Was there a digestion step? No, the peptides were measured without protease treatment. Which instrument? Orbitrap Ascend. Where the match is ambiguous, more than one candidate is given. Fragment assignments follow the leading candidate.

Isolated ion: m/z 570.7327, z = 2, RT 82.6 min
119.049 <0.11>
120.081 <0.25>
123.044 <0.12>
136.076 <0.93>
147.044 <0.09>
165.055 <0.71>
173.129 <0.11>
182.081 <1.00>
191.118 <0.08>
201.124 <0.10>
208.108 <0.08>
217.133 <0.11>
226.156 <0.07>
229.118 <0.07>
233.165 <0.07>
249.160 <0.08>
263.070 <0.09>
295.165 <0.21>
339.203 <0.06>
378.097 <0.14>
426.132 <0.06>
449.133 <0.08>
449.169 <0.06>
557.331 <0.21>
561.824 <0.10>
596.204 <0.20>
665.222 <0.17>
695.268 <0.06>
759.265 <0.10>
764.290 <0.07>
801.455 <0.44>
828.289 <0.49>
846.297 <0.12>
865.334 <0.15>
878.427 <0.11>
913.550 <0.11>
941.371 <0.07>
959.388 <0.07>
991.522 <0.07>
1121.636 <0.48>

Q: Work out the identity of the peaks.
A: 182.081 y1+ | 295.165 y2+ | 449.169 b4+ | 596.204 b5+ | 759.265 b6+ | 846.297 b7+ | 959.388 b8+ | 695.268 b6-CH4SO+ | 828.289 b7-H2O+ | 941.371 b8-H2O+ | 191.118 a2+ | 173.129 internal SL-CO | 201.124 internal SL | 263.070 internal DM(ox) | 378.097 internal DDM(ox) | 426.132 internal DM(ox)Y | 449.133 internal ADDM(ox) | 120.081 imm(F) | 136.076 imm(Y)

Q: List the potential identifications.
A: FADDM(ox)YSLY
Reliability: near certain, 99%
Could also be: none

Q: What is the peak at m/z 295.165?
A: It is y2+ at m/z 295.165: the last 2 residues (LY), charge 1+.

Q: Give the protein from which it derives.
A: Renin receptor (ATP6AP2, O75787), residues 247 to 255.